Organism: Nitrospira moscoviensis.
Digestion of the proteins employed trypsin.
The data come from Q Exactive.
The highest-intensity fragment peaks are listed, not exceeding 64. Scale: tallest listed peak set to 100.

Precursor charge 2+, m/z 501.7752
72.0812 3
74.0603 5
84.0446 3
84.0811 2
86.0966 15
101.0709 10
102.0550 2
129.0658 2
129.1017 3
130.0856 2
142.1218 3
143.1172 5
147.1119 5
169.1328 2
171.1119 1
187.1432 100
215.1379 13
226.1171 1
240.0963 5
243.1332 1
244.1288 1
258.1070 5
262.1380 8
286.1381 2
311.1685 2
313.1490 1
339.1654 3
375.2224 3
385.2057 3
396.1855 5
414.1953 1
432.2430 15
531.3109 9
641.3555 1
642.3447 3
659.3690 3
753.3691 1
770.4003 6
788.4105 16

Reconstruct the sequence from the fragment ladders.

The 2+ precursor at m/z 501.7752 corresponds to a neutral mass of 1001.536 Da.

Beginning at water plus a proton (19.018), read the y ions from the C-terminus:
y1 147.1119: +128.0941 = K
y2 262.1380: +115.0261 = D
y3 375.2224: +113.0844 = L/I
y4 432.2430: +57.0206 = G
y5 531.3109: +99.0679 = V
y6 659.3690: +128.0581 = Q
y7 788.4105: +129.0415 = E
Going from the last y ion to the whole peptide (MH+): 214.13 = a gap (could be L/I + T, in either order)

Result: [214.13 Da]EQVGLDK, incomplete where a mass is shown. Mass does not tell L from I, so L stands for either.

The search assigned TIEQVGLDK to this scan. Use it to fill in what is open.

214.13: TI, 214.132 by calculation
Its calculated mass is 1001.539 Da, and the precursor gives 1001.536.

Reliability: 99%
Assigned peaks:
187.14 a(2)
788.41 y(7)
86.10 Imm-L/I
432.24 y(4)
215.14 b(2)
101.07 Imm-Q
531.31 y(5)
262.14 y(2)
770.40 y(7)-H2O
240.10 int. EQ-H2O
143.12 int. GL-CO
147.11 y(1)
74.06 a(1)
258.11 int. EQ
642.34 y(6)-NH3
129.10 y(1)-H2O
385.21 int. VGLD
84.04 Imm-E-H2O
659.37 y(6)
375.22 y(3)
72.08 Imm-V
84.08 Imm-K-NH3
286.14 int. GLD
130.09 y(1)-NH3
102.06 Imm-E
171.11 int. GL
243.13 int. IE
641.36 y(6)-H2O
414.20 int. EQVG
244.13 y(2)-H2O